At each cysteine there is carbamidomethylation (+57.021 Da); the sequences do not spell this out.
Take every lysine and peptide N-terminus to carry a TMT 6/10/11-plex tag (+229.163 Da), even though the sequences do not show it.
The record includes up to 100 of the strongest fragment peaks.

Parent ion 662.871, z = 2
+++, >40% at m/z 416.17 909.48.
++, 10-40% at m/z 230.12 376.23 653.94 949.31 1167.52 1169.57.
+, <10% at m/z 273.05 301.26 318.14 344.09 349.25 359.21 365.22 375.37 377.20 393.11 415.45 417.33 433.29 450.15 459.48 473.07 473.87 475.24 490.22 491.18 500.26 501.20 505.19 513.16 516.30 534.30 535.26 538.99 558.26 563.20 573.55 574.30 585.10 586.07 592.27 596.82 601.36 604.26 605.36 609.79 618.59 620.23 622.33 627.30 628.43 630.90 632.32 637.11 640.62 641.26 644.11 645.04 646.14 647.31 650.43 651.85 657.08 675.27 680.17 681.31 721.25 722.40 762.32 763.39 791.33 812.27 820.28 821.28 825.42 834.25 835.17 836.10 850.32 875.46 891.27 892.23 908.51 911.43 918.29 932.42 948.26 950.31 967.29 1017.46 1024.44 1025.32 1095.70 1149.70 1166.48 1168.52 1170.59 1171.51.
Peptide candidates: {"ADPMFTGK": "99%"}
Modified residues: only the fixed ones; Explained intensity: 51%; Cleavages seen: 6 of 7; Source protein: G protein-regulated inducer of neurite outgrowth 1 (GPRIN1, Q7Z2K8); Neutral mass: 1323.727 Da; Residues whose order the peaks leave open: P3-M4
Explained peaks:
  909.48 y6
  416.17 b2
  653.94 precursor-H2O^2+
  376.23 y1
  949.31 b7
  301.26 b1
  534.30 y3
  433.29 y2
  377.20 y1 M+1
  681.31 y4
  417.33 b2 M+1
  1024.44 y7
  791.33 b5
  950.31 b7 M+1
  535.26 y3 M+1
  1025.32 y7 M+1

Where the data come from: The sample comes from Homo sapiens. Sample conditions: material: cells (streptavidin-enriched proximity-labeled proteins); genotype: doxycycline-inducible AT1R-APEX overexpression; extract: biotin-streptavidin enrichment; method: TMT multiplexed labeling, Orbitrap. The protein sample was treated with trypsin for digestion. Acquired with CID fragmentation. Fragment tolerance: 0.5 m/z.